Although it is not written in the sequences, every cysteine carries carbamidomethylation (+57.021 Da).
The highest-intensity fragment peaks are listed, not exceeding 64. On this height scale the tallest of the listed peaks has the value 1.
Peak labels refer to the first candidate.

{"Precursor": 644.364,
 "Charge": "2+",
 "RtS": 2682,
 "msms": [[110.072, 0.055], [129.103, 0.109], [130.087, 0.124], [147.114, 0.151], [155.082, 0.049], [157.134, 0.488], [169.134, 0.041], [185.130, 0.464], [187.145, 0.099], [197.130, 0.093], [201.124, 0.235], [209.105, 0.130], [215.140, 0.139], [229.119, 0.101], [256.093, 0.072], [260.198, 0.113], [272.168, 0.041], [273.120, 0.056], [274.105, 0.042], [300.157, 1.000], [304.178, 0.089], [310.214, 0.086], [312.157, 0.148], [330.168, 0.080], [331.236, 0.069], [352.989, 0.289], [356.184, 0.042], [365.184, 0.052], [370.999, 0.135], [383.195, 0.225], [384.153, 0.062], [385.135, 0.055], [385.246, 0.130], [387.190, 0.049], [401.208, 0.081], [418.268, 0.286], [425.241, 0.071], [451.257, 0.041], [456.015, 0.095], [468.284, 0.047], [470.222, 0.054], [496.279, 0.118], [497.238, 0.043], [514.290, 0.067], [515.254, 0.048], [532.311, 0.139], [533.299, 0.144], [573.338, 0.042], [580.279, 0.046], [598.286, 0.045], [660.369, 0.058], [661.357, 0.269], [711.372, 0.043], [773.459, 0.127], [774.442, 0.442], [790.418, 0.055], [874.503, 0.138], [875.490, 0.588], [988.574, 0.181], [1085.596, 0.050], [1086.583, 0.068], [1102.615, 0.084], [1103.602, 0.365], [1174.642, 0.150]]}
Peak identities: 147.114 = y1 | 260.198 = y2 | 331.236 = y3 | 418.268 = y4 | 533.299 = y5 | 661.357 = y6 | 774.442 = y7 | 875.490 = y8 | 988.574 = y9 | 1103.602 = y10 | 1174.642 = y11 | 185.130 = b2 | 300.157 = b3 | 514.290 = b5 | 129.103 = y1-H2O | 130.087 = y1-NH3 | 1085.596 = y10-H2O | 1086.583 = y10-NH3 | 496.279 = b5-H2O | 157.134 = a2 | 187.145 = LT-CO internal | 197.130 = LT-H2O internal | 201.124 = DL-CO internal | 215.140 = LT internal | 229.119 = DL internal | 256.093 = N[Deamidated]SA-H2O internal | 274.105 = N[Deamidated]SA internal | 312.157 = DLT-H2O internal | 330.168 = DLT internal | 387.190 = N[Deamidated]SAI internal | 401.208 = ADLT internal
Peptide: IADLTLQN[Deamidated]SAIK - 60%; else IADLTLQ[Deamidated]NSAIK - 40%
These differ only in where the modification sits.
From protein: Spindle and centriole-associated protein 1 (SPICE1, Q8N0Z3) | Species: Homo sapiens | Precursor neutral mass: 1286.713 Da

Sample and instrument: Species sampled: Homo sapiens. The protein sample was treated with trypsin for digestion. Fragmentation used: HCD.